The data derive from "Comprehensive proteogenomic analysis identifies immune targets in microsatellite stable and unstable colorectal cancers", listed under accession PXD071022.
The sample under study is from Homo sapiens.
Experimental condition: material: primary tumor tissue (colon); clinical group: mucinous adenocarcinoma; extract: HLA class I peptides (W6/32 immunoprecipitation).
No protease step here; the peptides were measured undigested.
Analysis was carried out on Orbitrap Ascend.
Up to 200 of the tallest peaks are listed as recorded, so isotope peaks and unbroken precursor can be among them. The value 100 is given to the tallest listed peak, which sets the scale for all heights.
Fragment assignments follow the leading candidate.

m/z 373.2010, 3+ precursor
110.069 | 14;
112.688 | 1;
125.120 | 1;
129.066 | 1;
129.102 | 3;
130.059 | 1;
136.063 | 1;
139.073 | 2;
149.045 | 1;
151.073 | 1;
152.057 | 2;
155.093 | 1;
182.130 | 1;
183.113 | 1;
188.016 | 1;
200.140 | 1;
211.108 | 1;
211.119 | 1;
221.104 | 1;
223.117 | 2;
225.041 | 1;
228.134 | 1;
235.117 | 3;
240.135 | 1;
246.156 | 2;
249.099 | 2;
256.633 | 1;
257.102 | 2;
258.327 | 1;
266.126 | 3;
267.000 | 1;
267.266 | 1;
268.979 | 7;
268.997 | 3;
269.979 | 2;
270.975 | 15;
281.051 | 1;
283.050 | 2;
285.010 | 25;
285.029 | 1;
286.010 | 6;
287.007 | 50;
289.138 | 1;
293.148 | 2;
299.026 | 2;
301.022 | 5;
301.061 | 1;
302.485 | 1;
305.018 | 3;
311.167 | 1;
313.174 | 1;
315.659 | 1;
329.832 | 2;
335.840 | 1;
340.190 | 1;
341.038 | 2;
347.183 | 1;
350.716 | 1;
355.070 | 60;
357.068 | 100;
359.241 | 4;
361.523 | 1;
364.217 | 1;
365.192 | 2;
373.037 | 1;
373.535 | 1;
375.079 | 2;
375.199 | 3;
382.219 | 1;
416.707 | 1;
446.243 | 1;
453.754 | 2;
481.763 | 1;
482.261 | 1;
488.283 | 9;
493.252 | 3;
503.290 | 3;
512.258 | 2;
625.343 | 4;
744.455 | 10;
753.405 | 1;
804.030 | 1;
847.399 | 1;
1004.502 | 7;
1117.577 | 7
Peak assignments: y3+ +ARL = 359.241, y4+ +E = 488.283, y5+ +H = 625.343, y5++ = 313.174, y6+ +Q = 753.405, b2+ +HQ = 266.126, b3+ +V = 365.192, b4+ +Q = 493.252, b5++ +H = 315.659, y8-H2O++ = 481.763, b2-NH3+ = 249.099, b3-H2O+ = 347.183, imm H = 110.069
Putative peptide: HQVQHEARL
Chance of being right: 0.90
Other candidates: none in contention
Modifications: none
Theoretical neutral mass: 1116.5788 Da
Precursor error: +2.1 ppm
From protein: Nucleolar protein 6 (NOL6, Q9H6R4)
Residues: 435-443
Taxon: Homo sapiens
Measured neutral mass: 1116.581 Da